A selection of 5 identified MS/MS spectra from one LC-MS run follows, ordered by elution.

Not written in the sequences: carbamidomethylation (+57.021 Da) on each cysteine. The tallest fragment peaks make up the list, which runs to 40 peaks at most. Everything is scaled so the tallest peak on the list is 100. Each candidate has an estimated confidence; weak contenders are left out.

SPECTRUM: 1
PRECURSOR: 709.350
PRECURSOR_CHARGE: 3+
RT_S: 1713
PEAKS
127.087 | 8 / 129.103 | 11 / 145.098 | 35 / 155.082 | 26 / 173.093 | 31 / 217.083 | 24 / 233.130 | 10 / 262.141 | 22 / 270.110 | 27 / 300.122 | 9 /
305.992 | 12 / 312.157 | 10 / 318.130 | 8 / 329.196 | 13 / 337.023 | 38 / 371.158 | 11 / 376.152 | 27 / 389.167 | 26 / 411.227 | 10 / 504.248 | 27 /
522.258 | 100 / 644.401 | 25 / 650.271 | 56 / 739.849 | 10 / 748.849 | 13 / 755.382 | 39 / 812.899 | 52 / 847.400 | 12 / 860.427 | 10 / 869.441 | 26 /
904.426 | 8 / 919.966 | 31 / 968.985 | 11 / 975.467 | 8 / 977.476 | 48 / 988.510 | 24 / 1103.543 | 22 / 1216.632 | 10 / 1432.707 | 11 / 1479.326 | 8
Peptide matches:
  ATDTLDSTGRVTEEKPYDK	good, 90%
Modifications: none
Bond coverage: 7 of 18
Protein: Pseudouridylate synthase TRUB1 (TRUB1, Q8WWH5)
Neutral mass: 2125.028 Da
Ion assignments: {"y1-H2O+": 129.103, "a2+": 145.098, "b2-H2O+": 155.082, "b2+": 173.093, "internal TD": 217.083, "y2+": 262.141, "b3-H2O+": 270.110, "internal TDT-H2O": 300.122, "internal TDT": 318.130, "b4-H2O+": 371.158, "internal PYD": 376.152, "b4+": 389.167, "y4-H2O+": 504.248, "y4+": 522.258, "y13++": 755.382, "y14++": 812.899, "y15-H2O++": 860.427, "y15++": 869.441, "y16++": 919.966, "y17++": 977.476}

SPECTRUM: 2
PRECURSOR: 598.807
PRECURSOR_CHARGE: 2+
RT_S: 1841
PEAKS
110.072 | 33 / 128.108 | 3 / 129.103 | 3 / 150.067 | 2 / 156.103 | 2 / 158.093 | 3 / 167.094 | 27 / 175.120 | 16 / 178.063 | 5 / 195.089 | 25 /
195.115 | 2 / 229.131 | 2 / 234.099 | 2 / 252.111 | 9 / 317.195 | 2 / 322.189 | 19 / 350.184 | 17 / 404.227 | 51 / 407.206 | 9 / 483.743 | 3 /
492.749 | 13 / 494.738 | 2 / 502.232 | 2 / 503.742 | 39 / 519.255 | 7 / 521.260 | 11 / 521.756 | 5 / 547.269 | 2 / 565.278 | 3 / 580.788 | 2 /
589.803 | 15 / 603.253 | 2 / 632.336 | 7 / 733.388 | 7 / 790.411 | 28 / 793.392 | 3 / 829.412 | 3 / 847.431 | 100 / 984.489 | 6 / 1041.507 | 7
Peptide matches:
  (ac)-IGHGGTLDSAAR	firm, 99%
Modifications: acetylation on the N-terminus
Bond coverage: 10 of 11
Protein: Pseudouridylate synthase TRUB1 (TRUB1, Q8WWH5)
Neutral mass: 1195.599 Da
Ion assignments: {"H immonium": 110.072, "a1+": 128.108, "b1+": 156.103, "y1-NH3+": 158.093, "internal GH-CO": 167.094, "y1+": 175.120, "internal GH": 195.089, "b2-H2O+": 195.115, "y2-NH3+": 229.131, "internal GHG": 252.111, "y3+": 317.195, "a3+": 322.189, "b3+": 350.184, "y4+": 404.227, "b4+": 407.206, "y10-H2O++": 483.743, "y10++": 492.749, "y5-NH3+": 502.232, "y5+": 519.255, "y11++": 521.260, "b6-H2O+": 547.269, "b6+": 565.278, "p-H2O++": 589.803, "y6+": 632.336, "y7+": 733.388, "y8+": 790.411, "b8+": 793.392, "y9+": 847.431, "y10+": 984.489, "y11+": 1041.507}

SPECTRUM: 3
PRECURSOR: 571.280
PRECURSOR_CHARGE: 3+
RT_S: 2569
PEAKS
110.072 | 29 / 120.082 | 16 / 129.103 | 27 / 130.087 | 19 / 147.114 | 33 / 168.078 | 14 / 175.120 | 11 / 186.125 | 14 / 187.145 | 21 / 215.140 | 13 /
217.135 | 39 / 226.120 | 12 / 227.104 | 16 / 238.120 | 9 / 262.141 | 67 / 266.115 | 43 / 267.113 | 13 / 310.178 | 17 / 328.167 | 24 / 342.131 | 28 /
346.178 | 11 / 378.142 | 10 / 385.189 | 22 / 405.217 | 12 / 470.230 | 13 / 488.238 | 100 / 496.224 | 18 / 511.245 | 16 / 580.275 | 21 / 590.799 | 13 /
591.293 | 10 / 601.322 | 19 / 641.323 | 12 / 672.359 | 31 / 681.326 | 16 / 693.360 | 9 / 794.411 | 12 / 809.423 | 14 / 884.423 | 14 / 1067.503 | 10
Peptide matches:
  Q(deam)GPFTLEEHALPEDK	good, 95%
Modifications: deamidation on Q1
Bond coverage: 9 of 14
Protein: Pseudouridylate synthase TRUB1 (TRUB1, Q8WWH5)
Neutral mass: 1710.818 Da
Ion assignments: {"H immonium": 110.072, "F immonium": 120.082, "y1-H2O+": 129.103, "y1-NH3+": 130.087, "y1+": 147.114, "internal TL-CO": 187.145, "internal TL": 215.140, "internal PE": 227.104, "y2+": 262.141, "b3-H2O+": 266.115, "y6-NH3++": 328.167, "internal PED": 342.131, "internal PFT": 346.178, "y7++": 405.217, "y4-H2O+": 470.230, "y4+": 488.238, "y10++": 590.799, "y5+": 601.322, "y11++": 641.323, "y6+": 672.359, "y7+": 809.423, "y9+": 1067.503}

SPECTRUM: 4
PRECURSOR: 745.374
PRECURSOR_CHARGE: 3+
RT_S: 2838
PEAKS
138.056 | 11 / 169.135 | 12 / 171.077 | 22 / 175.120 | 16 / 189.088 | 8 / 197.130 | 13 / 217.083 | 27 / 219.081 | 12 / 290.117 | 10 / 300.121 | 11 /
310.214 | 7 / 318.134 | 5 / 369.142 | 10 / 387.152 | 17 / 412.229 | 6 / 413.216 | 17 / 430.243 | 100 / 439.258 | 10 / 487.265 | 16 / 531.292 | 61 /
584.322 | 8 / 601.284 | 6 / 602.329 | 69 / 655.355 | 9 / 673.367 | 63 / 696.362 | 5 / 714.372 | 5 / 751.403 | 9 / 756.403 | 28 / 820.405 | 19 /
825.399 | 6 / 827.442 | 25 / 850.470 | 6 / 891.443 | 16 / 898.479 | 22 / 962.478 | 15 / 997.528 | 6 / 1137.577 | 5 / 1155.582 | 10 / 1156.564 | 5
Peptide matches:
  TDTSPVLETAGTVAAM(ox)AATPSAR	firm, 99%
Modifications: oxidation on M16
Bond coverage: 13 of 22
Protein: Pseudouridylate synthase TRUB1 (TRUB1, Q8WWH5)
Neutral mass: 2233.100 Da
Ion assignments: {"internal PV-CO": 169.135, "y1+": 175.120, "a2+": 189.088, "internal PV": 197.130, "b2+": 217.083, "internal AM(ox)": 219.081, "internal AAM(ox)": 290.117, "b3-H2O+": 300.121, "internal PVL": 310.214, "b3+": 318.134, "b4-H2O+": 387.152, "y4-H2O+": 412.229, "y4-NH3+": 413.216, "y4+": 430.243, "internal PVLE": 439.258, "y5+": 531.292, "y6-H2O+": 584.322, "b6+": 601.284, "y6+": 602.329, "y7-H2O+": 655.355, "y7+": 673.367, "y15++": 696.362, "b7+": 714.372, "y8-CH4SO+": 756.403, "y8+": 820.405, "b8-H2O+": 825.399, "y9-CH4SO+": 827.442, "y9+": 891.443, "y10-CH4SO+": 898.479, "y10+": 962.478}

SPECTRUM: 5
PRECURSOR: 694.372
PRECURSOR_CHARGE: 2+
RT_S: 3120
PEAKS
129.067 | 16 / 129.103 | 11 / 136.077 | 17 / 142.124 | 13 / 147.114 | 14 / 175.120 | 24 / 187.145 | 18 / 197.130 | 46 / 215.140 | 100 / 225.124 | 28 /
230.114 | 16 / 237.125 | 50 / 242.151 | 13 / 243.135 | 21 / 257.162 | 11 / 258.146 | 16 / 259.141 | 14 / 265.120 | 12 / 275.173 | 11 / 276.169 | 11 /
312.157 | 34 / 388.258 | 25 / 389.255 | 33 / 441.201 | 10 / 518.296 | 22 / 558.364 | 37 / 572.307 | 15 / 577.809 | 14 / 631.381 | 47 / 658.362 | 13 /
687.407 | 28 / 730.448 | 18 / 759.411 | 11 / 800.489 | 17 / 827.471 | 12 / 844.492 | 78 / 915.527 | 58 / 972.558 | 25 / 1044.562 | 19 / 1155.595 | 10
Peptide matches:
  ITQ(deam)EDIEGILQK	firm, 99%
Modifications: deamidation on Q3
Bond coverage: 9 of 11
Protein: Pseudouridylate synthase TRUB1 (TRUB1, Q8WWH5)
Neutral mass: 1386.729 Da
Ion assignments: {"y1-H2O+": 129.103, "y1+": 147.114, "a2+": 187.145, "b2-H2O+": 197.130, "b2+": 215.140, "internal IE-H2O": 225.124, "internal LQ": 242.151, "internal IE": 243.135, "y2-H2O+": 257.162, "y2-NH3+": 258.146, "y2+": 275.173, "y3+": 388.258, "y5+": 558.364, "y6+": 687.407, "y7+": 800.489, "y8+": 915.527, "y9+": 1044.562, "y10-H2O+": 1155.595}

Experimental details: The sample was prepared from Homo sapiens. The sample was digested using trypsin. The spectra were recorded with HCD fragmentation.